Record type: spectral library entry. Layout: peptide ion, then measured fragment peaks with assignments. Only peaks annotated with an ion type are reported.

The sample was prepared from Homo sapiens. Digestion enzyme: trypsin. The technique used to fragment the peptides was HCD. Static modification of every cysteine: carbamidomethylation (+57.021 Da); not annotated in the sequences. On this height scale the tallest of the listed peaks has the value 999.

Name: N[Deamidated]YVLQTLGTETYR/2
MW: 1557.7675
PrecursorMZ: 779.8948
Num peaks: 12
136.076 68 immonium Y
175.120 142 y1
251.103 667 a2
279.099 886 b2
378.167 483 b3
669.323 138 y5
726.342 968 y6
839.432 665 y7
940.478 926 y8
1051.521 463 y9-17
1068.538 999 y9
1181.629 565 y10
Conf.: confident, 99%

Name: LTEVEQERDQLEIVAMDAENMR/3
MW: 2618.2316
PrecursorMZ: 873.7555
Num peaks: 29
175.120 89 y1
187.145 148 a2
197.130 137 b2-18
215.140 211 b2
243.135 109 int(LE)
326.173 178 b3-18
344.183 144 b3
420.203 96 y3
549.247 105 y4
614.796 165 b10^2
620.287 390 y5
671.339 186 b11^2
726.856 75 b12-18^2
727.353 124 b12-17^2
735.312 419 y6
735.860 522 b12^2
792.404 113 b13^2
866.352 567 y7
937.390 999 y8
1024.488 76 y17^2
1036.460 537 y9
1089.012 100 y18^2
1138.540 87 y19^2
1149.542 221 y10
1203.070 93 y20^2
1228.580 118 b10
1278.588 109 y11
1470.717 288 b12
1583.799 77 b13
Conf.: confident, 99%

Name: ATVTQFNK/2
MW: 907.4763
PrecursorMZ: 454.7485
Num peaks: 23
101.072 49 immonium Q
120.082 158 immonium F
129.103 495 y1-18
130.087 45 y1-17
145.098 656 a2
147.113 150 y1
155.082 133 b2-18
173.093 476 b2
173.129 386 int(TV-28)
183.114 120 int(TV-18)
201.125 175 int(TV)
230.114 268 int(TQ)
244.129 47 y2-17
254.150 230 b3-18
261.156 255 y2
377.183 51 int(TQF)
408.226 405 y3
518.273 99 y4-18
519.260 195 y4-17
536.285 181 y4
637.333 999 y5
736.401 639 y6
837.445 114 y7
Conf.: confident, 99%

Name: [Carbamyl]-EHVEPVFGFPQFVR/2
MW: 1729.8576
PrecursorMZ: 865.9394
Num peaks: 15
237.134 62 int(HV)
310.114 663 b2
348.166 73 int(HVE-18)
366.176 143 int(HVE)
381.187 84 a3
409.182 415 b3
538.224 512 b4
646.366 131 y5
779.909 129 y13^2
850.455 125 y7
997.524 123 y8
1079.569 168 y9-17
1193.644 999 y10
1322.686 478 y11
1421.755 178 y12
Conf.: confident, 99%